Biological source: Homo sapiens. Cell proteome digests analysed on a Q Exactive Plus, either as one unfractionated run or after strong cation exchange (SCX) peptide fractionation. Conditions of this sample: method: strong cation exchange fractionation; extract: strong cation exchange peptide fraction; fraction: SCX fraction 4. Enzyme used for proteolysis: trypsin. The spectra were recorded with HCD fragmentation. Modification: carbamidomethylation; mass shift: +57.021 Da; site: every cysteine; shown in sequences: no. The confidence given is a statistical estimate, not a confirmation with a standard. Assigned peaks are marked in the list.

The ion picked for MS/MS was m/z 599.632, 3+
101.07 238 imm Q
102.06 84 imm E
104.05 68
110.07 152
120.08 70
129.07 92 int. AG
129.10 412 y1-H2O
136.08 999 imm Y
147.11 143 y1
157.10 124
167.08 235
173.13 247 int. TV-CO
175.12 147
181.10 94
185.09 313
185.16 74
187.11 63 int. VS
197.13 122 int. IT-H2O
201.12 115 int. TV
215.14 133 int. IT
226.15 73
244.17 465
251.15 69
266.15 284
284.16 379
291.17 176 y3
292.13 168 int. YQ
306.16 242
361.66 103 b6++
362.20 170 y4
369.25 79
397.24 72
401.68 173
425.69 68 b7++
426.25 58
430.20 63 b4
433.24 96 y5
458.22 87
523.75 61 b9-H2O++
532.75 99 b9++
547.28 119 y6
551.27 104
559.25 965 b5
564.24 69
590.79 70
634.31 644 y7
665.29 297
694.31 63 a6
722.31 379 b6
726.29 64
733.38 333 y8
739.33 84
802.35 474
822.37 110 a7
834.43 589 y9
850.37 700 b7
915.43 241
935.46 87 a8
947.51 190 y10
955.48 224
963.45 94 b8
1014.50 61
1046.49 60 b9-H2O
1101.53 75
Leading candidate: RDTGEYQITVSNAAGSK, probability 99%
Matched intensity: 61% | Cleavages seen: 12 of 16 | Species: Homo sapiens | Measured neutral mass: 1795.874 Da | Order not shown by the fragments: R1-G4, G15-S16